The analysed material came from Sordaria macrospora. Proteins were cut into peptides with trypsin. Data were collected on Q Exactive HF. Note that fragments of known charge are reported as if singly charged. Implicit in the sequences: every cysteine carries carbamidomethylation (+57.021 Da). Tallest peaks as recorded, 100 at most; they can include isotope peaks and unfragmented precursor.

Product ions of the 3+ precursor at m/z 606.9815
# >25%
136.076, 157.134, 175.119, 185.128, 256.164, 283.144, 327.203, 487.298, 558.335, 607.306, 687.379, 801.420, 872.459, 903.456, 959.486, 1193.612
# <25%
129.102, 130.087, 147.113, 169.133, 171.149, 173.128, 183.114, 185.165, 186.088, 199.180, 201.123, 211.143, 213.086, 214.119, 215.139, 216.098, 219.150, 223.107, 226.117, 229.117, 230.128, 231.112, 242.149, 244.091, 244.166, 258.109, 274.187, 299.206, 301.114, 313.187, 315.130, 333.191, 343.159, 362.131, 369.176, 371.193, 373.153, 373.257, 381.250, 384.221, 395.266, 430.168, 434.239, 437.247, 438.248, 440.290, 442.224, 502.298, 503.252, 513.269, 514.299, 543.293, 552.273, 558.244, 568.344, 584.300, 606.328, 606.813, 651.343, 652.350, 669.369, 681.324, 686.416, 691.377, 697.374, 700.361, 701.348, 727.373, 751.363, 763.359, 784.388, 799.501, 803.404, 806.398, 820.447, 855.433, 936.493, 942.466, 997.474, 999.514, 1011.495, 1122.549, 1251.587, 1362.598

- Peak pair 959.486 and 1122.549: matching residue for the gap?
  Taking the difference yields 163.063, in agreement with tyrosine (Y), residue mass 163.063.

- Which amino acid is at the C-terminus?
  Arginine [R].

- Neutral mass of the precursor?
  The neutral mass is 1817.923 Da, from (m/z − 1.00728) × 3.

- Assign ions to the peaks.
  [(175.119, "y1 +R"), (274.187, "y2 +V"), (373.257, "y3 +V"), (487.298, "y4 +N"), (558.335, "y5 +A"), (687.379, "y6 +E"), (801.420, "y7 +N"), (872.459, "y8 +A"), (959.486, "y9 +S"), (1122.549, "y10 +Y"), (1251.587, "y11 +E"), (185.128, "b2 +AI"), (256.164, "b3 +A"), (327.203, "b4 +A"), (440.290, "b5 +L"), (568.344, "b6 +Q"), (669.369, "y6-H2O"), (784.388, "y7-NH3"), (855.433, "y8-NH3"), (942.466, "y9-NH3"), (681.324, "y12-H2O^2"), (157.134, "a2"), (299.206, "a4"), (186.088, "internal-AN"), (214.119, "internal-NV"), (216.098, "internal-NE-CO"), (242.149, "internal-LQ"), (244.091, "internal-NE"), (258.109, "internal-QE"), (313.187, "internal-ALQ"), (315.130, "internal-ANE"), (371.193, "internal-LQE"), (384.221, "internal-AALQ"), (136.076, "imm. Y")]

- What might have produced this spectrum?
  AIAALQEYSANEANVVR
Probability: 0.99
Alternative assignments: none

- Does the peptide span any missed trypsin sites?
  No site was missed.

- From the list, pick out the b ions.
  b2, b3, b4, b5 and b6.

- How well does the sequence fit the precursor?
  The calculated m/z equals 606.9830; accordingly, the error equals -2.5 ppm.